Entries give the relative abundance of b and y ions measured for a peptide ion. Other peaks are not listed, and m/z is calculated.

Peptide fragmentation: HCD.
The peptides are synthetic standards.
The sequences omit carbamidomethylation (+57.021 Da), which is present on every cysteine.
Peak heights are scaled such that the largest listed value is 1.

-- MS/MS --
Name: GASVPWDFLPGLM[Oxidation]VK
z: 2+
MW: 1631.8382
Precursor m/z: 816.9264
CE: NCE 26
129.066 [0.004] (b2)
147.113 [0.009] (y1)
216.098 [0.112] (b3)
246.181 [0.010] (y2)
315.166 [0.090] (b4)
393.217 [0.026] (y3)
412.219 [0.010] (b5)
563.322 [0.012] (y5)
598.298 [0.004] (b6)
611.320 [0.004] (y10 2+)
659.847 [1.000] (y11 2+)
709.381 [0.059] (y12 2+)
713.325 [0.005] (b7)
773.459 [0.063] (y7)
860.394 [0.004] (b8)
920.527 [0.072] (y8)
973.478 [0.017] (b9)
1035.554 [0.094] (y9)
1221.634 [0.070] (y10)
1318.686 [0.550] (y11)

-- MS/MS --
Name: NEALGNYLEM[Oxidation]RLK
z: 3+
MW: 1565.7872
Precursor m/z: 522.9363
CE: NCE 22
147.113 [0.007] (y1)
244.093 [0.236] (b2)
260.197 [0.002] (y2)
282.170 [0.004] (y4 2+)
315.130 [0.093] (b3)
346.692 [0.004] (y5 2+)
403.234 [0.003] (y6 2+)
428.214 [0.021] (b4)
484.765 [0.008] (y7 2+)
541.787 [0.026] (y8 2+)
563.333 [0.007] (y4)
570.298 [0.382] (y9 2+)
626.840 [0.423] (y10 2+)
662.358 [1.000] (y11 2+)
692.376 [0.008] (y5)
710.848 [0.003] (b12 2+)
726.879 [0.081] (y12 2+)
762.342 [0.002] (b7)
805.460 [0.005] (y6)
968.523 [0.002] (y7)

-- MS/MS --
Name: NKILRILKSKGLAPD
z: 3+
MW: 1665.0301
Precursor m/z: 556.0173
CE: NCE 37
134.045 [0.132] (y1)
231.098 [1.000] (y2)
243.145 [0.045] (b2)
302.135 [0.082] (y3)
356.229 [0.064] (b3)
521.319 [0.037] (y10 2+)
597.906 [0.090] (b10 2+)
655.911 [0.069] (y12 2+)
682.959 [0.048] (b12 2+)
712.453 [0.085] (y13 2+)
718.477 [0.158] (b13 2+)
851.583 [0.041] (b7)
1194.804 [0.034] (b10)

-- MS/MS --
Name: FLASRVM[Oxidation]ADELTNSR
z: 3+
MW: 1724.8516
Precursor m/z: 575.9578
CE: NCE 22
261.160 [0.163] (b2)
295.666 [0.002] (y5 2+)
332.197 [0.020] (b3)
376.194 [0.009] (y3)
411.221 [0.011] (b7 2+)
446.739 [0.005] (b8 2+)
477.242 [0.034] (y4)
504.253 [0.015] (b9 2+)
526.737 [0.003] (y9 2+)
568.774 [0.031] (b10 2+)
575.330 [0.078] (b5)
590.326 [0.027] (y5)
625.316 [0.016] (b11 2+)
654.322 [0.009] (y11 2+)
674.398 [0.005] (b6)
675.840 [0.006] (b12 2+)
697.838 [0.097] (y12 2+)
719.368 [0.021] (y6)
733.357 [1.000] (y13 2+)
789.899 [0.089] (y14 2+)
821.434 [0.003] (b7)
834.395 [0.011] (y7)
905.432 [0.011] (y8)
1136.541 [0.011] (b10)

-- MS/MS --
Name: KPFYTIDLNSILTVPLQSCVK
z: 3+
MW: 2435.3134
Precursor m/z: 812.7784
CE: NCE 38
136.075 [0.087] (imm Y)
147.113 [0.053] (y1)
226.155 [0.063] (b2)
246.181 [0.037] (y2)
373.223 [0.049] (b3)
406.212 [0.124] (y3)
416.223 [0.106] (y7 2+)
489.768 [0.018] (b8 2+)
493.244 [0.247] (y4)
536.287 [0.059] (b4)
546.790 [0.032] (b9 2+)
590.306 [0.085] (b10 2+)
621.302 [0.167] (y5)
637.334 [0.059] (b5)
734.387 [0.123] (y6)
750.419 [0.087] (b6)
831.439 [1.000] (y7)
865.445 [0.190] (b7)
930.508 [0.102] (y8)
978.529 [0.149] (b8)
1031.555 [0.129] (y9)
1032.556 [0.077] (y18 2+)
1092.572 [0.084] (b9)
1144.639 [0.092] (y10)
1145.611 [0.054] (b20 2+)
1179.604 [0.170] (b10)
1292.688 [0.065] (b11)

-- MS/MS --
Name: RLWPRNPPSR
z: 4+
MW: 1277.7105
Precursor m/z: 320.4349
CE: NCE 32
175.119 [0.750] (y1)
228.632 [0.132] (y4 2+)
228.640 [0.132] (b3 2+)
262.151 [0.357] (y2)
270.192 [0.260] (b2)
355.216 [0.333] (b5 2+)
359.204 [0.446] (y3)
412.230 [1.000] (y7 2+)
412.238 [1.000] (b6 2+)
456.257 [0.261] (y4)
570.299 [0.082] (y5)

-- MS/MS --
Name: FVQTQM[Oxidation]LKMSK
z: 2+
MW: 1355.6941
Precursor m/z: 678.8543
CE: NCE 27
147.113 [0.203] (y1)
234.145 [0.132] (y2)
247.144 [0.148] (b2)
365.185 [0.150] (y3)
375.203 [0.145] (b3)
491.757 [1.000] (y8 2+)
555.786 [0.467] (y9 2+)
605.320 [0.111] (y10 2+)
753.400 [0.109] (y6)
982.506 [0.944] (y8)
1110.565 [0.238] (y9)

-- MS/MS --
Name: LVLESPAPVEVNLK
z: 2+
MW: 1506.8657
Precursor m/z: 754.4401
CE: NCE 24
147.113 [0.016] (y1)
213.160 [0.443] (b2)
260.197 [0.013] (y2)
326.244 [0.199] (b3)
374.240 [0.058] (y3)
399.740 [0.028] (y7 2+)
435.258 [0.010] (y8 2+)
455.286 [0.185] (b4)
473.308 [0.038] (y4)
483.785 [0.121] (y9 2+)
527.301 [0.204] (y10 2+)
542.318 [0.196] (b5)
591.822 [0.017] (y11 2+)
602.351 [0.034] (y5)
639.371 [0.092] (b6)
648.364 [0.183] (y12 2+)
697.898 [0.025] (y13 2+)
701.419 [0.006] (y6)
710.408 [0.046] (b7)
798.472 [0.236] (y7)
869.509 [0.064] (y8)
906.529 [0.007] (b9)
966.562 [1.000] (y9)
1035.572 [0.017] (b10)
1053.594 [0.537] (y10)
1134.641 [0.010] (b11)
1182.636 [0.256] (y11)
1248.683 [0.004] (b12)
1295.721 [0.179] (y12)
1361.767 [0.007] (b13)
1394.789 [0.003] (y13)

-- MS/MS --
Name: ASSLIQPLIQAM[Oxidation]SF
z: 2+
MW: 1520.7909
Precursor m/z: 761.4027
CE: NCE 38
159.076 [0.241] (b2)
166.086 [0.911] (y1)
246.108 [0.522] (b3)
253.118 [0.629] (y2)
359.193 [1.000] (b4)
400.154 [0.395] (y3)
471.191 [0.228] (y4)
472.277 [0.328] (b5)
599.249 [0.155] (y5)
600.335 [0.166] (b6)
697.388 [0.070] (b7)
712.333 [0.070] (y6)
810.472 [0.086] (b8)
922.470 [0.224] (y8)

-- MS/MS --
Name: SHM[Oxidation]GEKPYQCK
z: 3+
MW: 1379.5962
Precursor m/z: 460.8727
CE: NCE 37
147.113 [0.128] (y1)
225.098 [1.000] (b2)
307.143 [0.522] (y2)
348.163 [0.307] (y5 2+)
372.134 [0.093] (b3)
412.210 [0.044] (y6 2+)
429.155 [0.050] (b4)
435.202 [0.145] (y3)
473.708 [0.028] (b8 2+)
505.242 [0.074] (y8 2+)
558.198 [0.075] (b5)
578.760 [0.036] (y9 2+)
598.265 [0.437] (y4)
695.318 [0.704] (y5)
823.413 [0.041] (y6)

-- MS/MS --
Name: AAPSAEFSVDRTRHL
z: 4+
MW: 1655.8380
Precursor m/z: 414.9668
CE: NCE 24
132.102 [0.026] (y1)
143.081 [0.144] (b2)
228.142 [0.008] (y5 3+)
240.134 [0.003] (b3)
269.161 [0.013] (y2)
299.507 [0.014] (y7 3+)
327.166 [0.013] (b4)
328.518 [0.042] (y8 3+)
341.709 [0.039] (y5 2+)
377.540 [0.057] (y9 3+)
398.203 [0.023] (b5)
399.222 [0.059] (y6 2+)
444.234 [0.003] (y11 3+)
448.757 [0.193] (y7 2+)
473.244 [0.008] (y12 3+)
492.273 [0.466] (y8 2+)
505.595 [1.000] (y13 3+)
526.310 [0.005] (y4)
527.246 [0.028] (b6)
529.274 [0.017] (y14 3+)
565.807 [0.273] (y9 2+)
630.328 [0.070] (y10 2+)
665.847 [0.162] (y11 2+)
709.363 [0.288] (y12 2+)

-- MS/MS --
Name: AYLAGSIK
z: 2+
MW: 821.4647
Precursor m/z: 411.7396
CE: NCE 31
147.113 [0.140] (y1)
235.108 [0.381] (b2)
260.197 [0.138] (y2)
294.689 [0.011] (y6 2+)
347.229 [0.068] (y3)
348.192 [0.038] (b3)
404.250 [0.260] (y4)
475.287 [0.668] (y5)
588.372 [1.000] (y6)
751.435 [0.098] (y7)

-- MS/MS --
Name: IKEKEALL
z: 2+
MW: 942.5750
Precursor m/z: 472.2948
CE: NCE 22
132.102 [0.285] (y1)
242.186 [0.311] (b2)
245.186 [0.110] (y2)
316.223 [0.013] (y3)
350.205 [0.028] (b6 2+)
371.229 [0.065] (b3)
406.747 [1.000] (b7 2+)
415.753 [0.636] (y7 2+)
445.266 [0.019] (y4)
499.324 [0.032] (b4)
573.361 [0.081] (y5)
628.366 [0.032] (b5)
699.404 [0.206] (b6)
702.403 [0.927] (y6)
812.488 [0.385] (b7)
830.498 [0.178] (y7)

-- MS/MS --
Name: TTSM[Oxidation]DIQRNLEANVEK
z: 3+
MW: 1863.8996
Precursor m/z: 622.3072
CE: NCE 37
147.113 [1.000] (y1)
203.103 [0.445] (b2)
276.155 [0.817] (y2)
375.224 [0.386] (y3)
489.267 [0.257] (y4)
536.791 [0.129] (y9 2+)
560.304 [0.321] (y5)
600.820 [0.247] (y10 2+)
657.362 [0.327] (y11 2+)
689.346 [0.285] (y6)
714.876 [0.447] (y12 2+)
788.393 [0.117] (y13 2+)
802.430 [0.085] (y7)
831.909 [0.326] (y14 2+)
882.433 [0.117] (y15 2+)
916.473 [0.139] (y8)